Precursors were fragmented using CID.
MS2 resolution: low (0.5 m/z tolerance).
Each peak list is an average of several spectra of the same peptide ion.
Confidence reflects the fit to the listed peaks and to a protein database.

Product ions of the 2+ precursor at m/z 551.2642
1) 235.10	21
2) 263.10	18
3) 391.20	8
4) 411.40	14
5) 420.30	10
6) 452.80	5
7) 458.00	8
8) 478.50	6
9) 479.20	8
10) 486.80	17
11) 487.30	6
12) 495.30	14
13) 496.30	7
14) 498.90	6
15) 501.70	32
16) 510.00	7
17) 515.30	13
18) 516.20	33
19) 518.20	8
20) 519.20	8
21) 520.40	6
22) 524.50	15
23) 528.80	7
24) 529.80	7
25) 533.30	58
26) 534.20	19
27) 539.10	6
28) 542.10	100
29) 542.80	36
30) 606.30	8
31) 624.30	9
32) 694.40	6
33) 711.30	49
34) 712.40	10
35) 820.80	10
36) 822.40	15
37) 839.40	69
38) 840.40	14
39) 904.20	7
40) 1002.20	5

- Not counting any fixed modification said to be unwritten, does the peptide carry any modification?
  No modification to report.

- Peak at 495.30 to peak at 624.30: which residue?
  The spacing comes out at 129.00. That corresponds to glutamate (E), residue mass 129.04.

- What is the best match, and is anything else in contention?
  VYQSESFNK (0.99)

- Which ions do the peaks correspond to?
  precursor-H2O^2	542.10
y7	839.40
y6	711.30
y8^2	501.70
a2	235.10
b2	263.10
y7-NH3	822.40
y7-H2O^2	411.40
y7 iso1	840.40
y4	495.30
y6 iso1	712.40
y7^2	420.30
y5	624.30
y5-H2O	606.30

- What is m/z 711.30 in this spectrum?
  Identity of m/z 711.30: y6 - the last 6 residues (SESFNK), charge 1+.

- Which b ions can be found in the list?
  b2.